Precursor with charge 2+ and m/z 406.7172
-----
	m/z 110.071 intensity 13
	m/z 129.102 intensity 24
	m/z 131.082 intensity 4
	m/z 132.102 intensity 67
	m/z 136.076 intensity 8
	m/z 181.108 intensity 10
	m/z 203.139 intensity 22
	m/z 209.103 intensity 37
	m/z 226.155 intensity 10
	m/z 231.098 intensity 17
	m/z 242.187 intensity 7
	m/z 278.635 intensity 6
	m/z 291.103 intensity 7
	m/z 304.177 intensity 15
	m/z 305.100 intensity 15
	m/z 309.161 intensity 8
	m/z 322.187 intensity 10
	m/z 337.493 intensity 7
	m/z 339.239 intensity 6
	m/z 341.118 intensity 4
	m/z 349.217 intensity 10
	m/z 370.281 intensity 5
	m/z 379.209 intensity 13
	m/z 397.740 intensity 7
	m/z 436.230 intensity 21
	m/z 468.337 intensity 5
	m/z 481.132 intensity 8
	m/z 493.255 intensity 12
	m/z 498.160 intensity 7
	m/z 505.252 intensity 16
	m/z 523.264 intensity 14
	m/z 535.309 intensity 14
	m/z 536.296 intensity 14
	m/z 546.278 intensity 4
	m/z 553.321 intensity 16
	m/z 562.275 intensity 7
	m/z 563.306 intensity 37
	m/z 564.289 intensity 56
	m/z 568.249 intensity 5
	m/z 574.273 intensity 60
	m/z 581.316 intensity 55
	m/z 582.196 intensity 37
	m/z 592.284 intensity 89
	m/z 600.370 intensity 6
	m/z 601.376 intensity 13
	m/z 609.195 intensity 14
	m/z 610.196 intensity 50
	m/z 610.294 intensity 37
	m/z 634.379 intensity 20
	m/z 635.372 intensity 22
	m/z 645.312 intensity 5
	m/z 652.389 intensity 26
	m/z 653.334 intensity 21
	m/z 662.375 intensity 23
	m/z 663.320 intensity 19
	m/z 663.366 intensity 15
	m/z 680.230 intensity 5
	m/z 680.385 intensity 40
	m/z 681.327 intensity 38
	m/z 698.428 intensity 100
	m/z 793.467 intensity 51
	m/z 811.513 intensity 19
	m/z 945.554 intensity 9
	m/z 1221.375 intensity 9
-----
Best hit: HALGGSSAL (0.99)
PTMs: none; Chemical formula: C34H57N11O12; Theoretical neutral mass: 811.4188 Da; Protein: BRISC and BRCA1-A complex member 2 (BABAM2, Q9NXR7); Protein positions: 227-235; Organism: Homo sapiens; Order not shown by the fragments: H1-A2
Ion assignments:
-----
	m/z 110.071 intensity 13 assignment imm H
	m/z 129.102 intensity 24 assignment ?
	m/z 131.082 intensity 4 assignment ?
	m/z 132.102 intensity 67 assignment y(1)
	m/z 136.076 intensity 8 assignment ?
	m/z 181.108 intensity 10 assignment a(2)
	m/z 203.139 intensity 22 assignment y(2)
	m/z 209.103 intensity 37 assignment b(2)
	m/z 226.155 intensity 10 assignment ?
	m/z 231.098 intensity 17 assignment ?
	m/z 242.187 intensity 7 assignment ?
	m/z 278.635 intensity 6 assignment ?
	m/z 291.103 intensity 7 assignment ?
	m/z 304.177 intensity 15 assignment b(3)-H2O
	m/z 305.100 intensity 15 assignment ?
	m/z 309.161 intensity 8 assignment ?
	m/z 322.187 intensity 10 assignment b(3)
	m/z 337.493 intensity 7 assignment ?
	m/z 339.239 intensity 6 assignment ?
	m/z 341.118 intensity 4 assignment ?
	m/z 349.217 intensity 10 assignment ?
	m/z 370.281 intensity 5 assignment ?
	m/z 379.209 intensity 13 assignment b(4)
	m/z 397.740 intensity 7 assignment ?
	m/z 436.230 intensity 21 assignment b(5)
	m/z 468.337 intensity 5 assignment ?
	m/z 481.132 intensity 8 assignment ?
	m/z 493.255 intensity 12 assignment ?
	m/z 498.160 intensity 7 assignment ?
	m/z 505.252 intensity 16 assignment b(6)-H2O
	m/z 523.264 intensity 14 assignment b(6)
	m/z 535.309 intensity 14 assignment ?
	m/z 536.296 intensity 14 assignment ?
	m/z 546.278 intensity 4 assignment ?
	m/z 553.321 intensity 16 assignment ?
	m/z 562.275 intensity 7 assignment ?
	m/z 563.306 intensity 37 assignment ?
	m/z 564.289 intensity 56 assignment ?
	m/z 568.249 intensity 5 assignment ?
	m/z 574.273 intensity 60 assignment ?
	m/z 581.316 intensity 55 assignment ?
	m/z 582.196 intensity 37 assignment ?
	m/z 592.284 intensity 89 assignment b(7)-H2O
	m/z 600.370 intensity 6 assignment ?
	m/z 601.376 intensity 13 assignment ?
	m/z 609.195 intensity 14 assignment ?
	m/z 610.196 intensity 50 assignment ?
	m/z 610.294 intensity 37 assignment b(7)
	m/z 634.379 intensity 20 assignment ?
	m/z 635.372 intensity 22 assignment ?
	m/z 645.312 intensity 5 assignment ?
	m/z 652.389 intensity 26 assignment ?
	m/z 653.334 intensity 21 assignment a(8)
	m/z 662.375 intensity 23 assignment ?
	m/z 663.320 intensity 19 assignment b(8)-H2O
	m/z 663.366 intensity 15 assignment ?
	m/z 680.230 intensity 5 assignment ?
	m/z 680.385 intensity 40 assignment ?
	m/z 681.327 intensity 38 assignment b(8)
	m/z 698.428 intensity 100 assignment ?
	m/z 793.467 intensity 51 assignment ?
	m/z 811.513 intensity 19 assignment ?
	m/z 945.554 intensity 9 assignment ?
	m/z 1221.375 intensity 9 assignment ?
-----

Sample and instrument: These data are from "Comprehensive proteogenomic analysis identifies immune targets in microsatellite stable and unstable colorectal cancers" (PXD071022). Species: Homo sapiens. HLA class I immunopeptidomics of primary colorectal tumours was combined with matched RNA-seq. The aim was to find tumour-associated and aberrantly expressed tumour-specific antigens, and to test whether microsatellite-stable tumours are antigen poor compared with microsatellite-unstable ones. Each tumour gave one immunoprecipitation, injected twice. Recorded for this sample: material: primary tumor tissue (colon); clinical group: colorectal adenocarcinoma; extract: HLA class I peptides (W6/32 immunoprecipitation). The workflow contained no protease digestion step. Analysis was carried out on Orbitrap Ascend.